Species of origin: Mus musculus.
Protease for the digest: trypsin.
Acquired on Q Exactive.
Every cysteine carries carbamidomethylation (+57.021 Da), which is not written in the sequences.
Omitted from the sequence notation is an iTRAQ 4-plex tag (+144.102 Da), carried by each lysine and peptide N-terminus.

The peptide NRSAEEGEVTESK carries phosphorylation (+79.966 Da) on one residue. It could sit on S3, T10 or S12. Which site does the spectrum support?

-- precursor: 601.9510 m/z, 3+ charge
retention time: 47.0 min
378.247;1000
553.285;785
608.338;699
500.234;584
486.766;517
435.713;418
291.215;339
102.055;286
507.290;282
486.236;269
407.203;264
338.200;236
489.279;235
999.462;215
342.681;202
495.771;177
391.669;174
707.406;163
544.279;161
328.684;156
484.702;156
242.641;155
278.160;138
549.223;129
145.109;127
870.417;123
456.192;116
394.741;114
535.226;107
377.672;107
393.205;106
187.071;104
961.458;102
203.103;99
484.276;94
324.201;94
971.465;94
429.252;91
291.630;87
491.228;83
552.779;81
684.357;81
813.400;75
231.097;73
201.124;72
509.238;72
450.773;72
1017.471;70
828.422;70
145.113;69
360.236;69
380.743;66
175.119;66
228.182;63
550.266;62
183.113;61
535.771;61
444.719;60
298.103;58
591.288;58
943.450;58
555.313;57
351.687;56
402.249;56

Modification at S3 explains b5++ at 391.669, y4 at 608.338 and y5 at 707.406; modification at T10 does not. Looking at y2 at 378.247, y3 at 507.290 and y4 at 608.338, the match is with S3, not with S12. Result: site S3, NRS[Phospho]AEEGEVTESK.

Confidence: very high
Peaks accounted for: 291.215 [y1], 378.247 [y2], 507.290 [y3], 608.338 [y4], 707.406 [y5], 291.630 [b3++], 391.669 [b5++], 456.192 [b6++], 484.702 [b7++], 549.223 [b8++], 360.236 [y2-H2O], 489.279 [y3-H2O], 484.276 [b3-H3PO4], 242.641 [b3-H3PO4++], 555.313 [b4-H3PO4], 278.160 [b4-H3PO4++], 684.357 [b5-H3PO4], 342.681 [b5-H3PO4++], 813.400 [b6-H3PO4], 407.203 [b6-H3PO4++], 870.417 [b7-H3PO4], 435.713 [b7-H3PO4++], 999.462 [b8-H3PO4], 500.234 [b8-H3PO4++], 183.113 [internal VT-H2O], 187.071 [internal EG], 201.124 [internal VT], 203.103 [internal TE-CO], 231.097 [internal TE], 102.055 [imm. E], 145.109 [cleaved tag]